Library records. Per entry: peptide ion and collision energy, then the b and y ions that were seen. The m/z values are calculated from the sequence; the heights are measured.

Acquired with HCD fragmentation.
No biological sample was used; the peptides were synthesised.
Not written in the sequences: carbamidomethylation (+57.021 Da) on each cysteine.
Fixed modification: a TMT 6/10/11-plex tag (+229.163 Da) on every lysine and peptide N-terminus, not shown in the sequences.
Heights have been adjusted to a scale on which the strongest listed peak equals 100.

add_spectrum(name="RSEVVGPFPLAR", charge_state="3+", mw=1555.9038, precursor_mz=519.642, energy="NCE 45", mass=[175.119,193.639,228.650,237.155,246.156,301.677,302.184,351.211,359.240,386.271,400.745,428.756,429.256,456.293,473.303,477.782,478.290,551.316,586.327,599.843,602.346,603.361,656.385,700.414,701.414,757.436,800.483,856.504,857.504,955.572,1084.615,1101.625,1171.647], RelativeIntensity=[58,12,6,10,14,100,23,15,10,6,7,2,54,79,5,26,12,14,16,1,36,27,11,18,24,31,6,10,26,4,2,4,2], ion=["y1","b1²⁺","y4²⁺","b2²⁺","y2","b3²⁺","y5²⁺","b4²⁺","y3","b1","b5²⁺","y8²⁺","b6²⁺","y4","b2","b7²⁺","y9²⁺","b8²⁺","y11²⁺","b9²⁺","b3","y5","b10²⁺","y6","b4","y7","b5","y8","b6","y9","y10","b8","y11"])

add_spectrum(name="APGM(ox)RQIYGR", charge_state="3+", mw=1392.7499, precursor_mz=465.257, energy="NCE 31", mass=[175.119,198.106,232.140,254.648,301.207,318.677,379.713,395.204,396.727,455.282,470.245,498.756,500.284,508.288,547.282,581.816,602.317,610.326,636.346,758.418], RelativeIntensity=[68,2,31,4,92,6,58,91,36,99,2,2,42,81,27,32,54,36,100,11], ion=["y1","y3²⁺","y2","y4²⁺","b1","y5²⁺","b5²⁺","y3","y6²⁺","b3","y7²⁺","y8²⁺","b7²⁺","y4","y9²⁺","b8²⁺","b4","b9²⁺","y5","b5"])

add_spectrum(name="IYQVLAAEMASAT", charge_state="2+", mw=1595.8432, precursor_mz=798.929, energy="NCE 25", mass=[191.103,343.254,349.172,480.212,634.376,733.445,846.529,917.566,988.603,1117.646,1248.686,1319.723,1406.755], RelativeIntensity=[5,5,5,9,9,41,73,82,64,100,23,32,14], ion=["y2","b1","y4","y5","b3","b4","b5","b6","b7","b8","b9","b10","b11"])

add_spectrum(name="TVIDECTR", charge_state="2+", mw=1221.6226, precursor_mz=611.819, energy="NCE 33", mass=[175.119,276.167,331.218,430.286,436.197,543.370,565.240,658.397,680.267,787.440,793.351,892.419,947.471], RelativeIntensity=[25,6,21,20,18,21,100,86,10,29,13,20,16], ion=["y1","y2","b1","b2","y3","b3","y4","b4","y5","b5","y6","y7","b6"])

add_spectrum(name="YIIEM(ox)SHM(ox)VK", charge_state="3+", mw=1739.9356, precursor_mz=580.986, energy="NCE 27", mass=[311.693,376.276,380.223,393.234,423.739,475.344,497.257,506.318,561.778,618.320,619.402,622.380,633.807,674.862,683.341,748.444,759.438,846.471,895.480,982.512], RelativeIntensity=[4,64,54,11,19,100,17,14,4,4,21,69,54,7,13,36,6,4,15,19], ion=["y3²⁺","y1","y4²⁺","b1","y5²⁺","y2","y6²⁺","b2","y7²⁺","y8²⁺","b3","y3","b8²⁺","y9²⁺","b9²⁺","b4","y4","y5","b5","b6"])

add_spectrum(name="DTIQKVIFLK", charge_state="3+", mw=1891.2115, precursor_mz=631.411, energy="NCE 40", mass=[345.197,376.276,446.245,489.360,522.826,559.329,572.361,603.423,628.903,636.428,667.452,687.387,702.437,723.994,749.512,758.979,774.518,848.581,1044.645,1143.714,1205.839,1256.798,1333.897,1403.866,1516.950], RelativeIntensity=[62,89,50,60,100,37,98,16,67,93,17,40,45,10,67,15,27,34,9,9,3,6,2,2,1], ion=["b1","y1","b2","y2","b5²⁺","b3","b6²⁺","y6²⁺","b7²⁺","y3","y7²⁺","b4","b8²⁺","y8²⁺","y4","b9²⁺","y9²⁺","y5","b5","b6","y6","b7","y7","b8","b9"])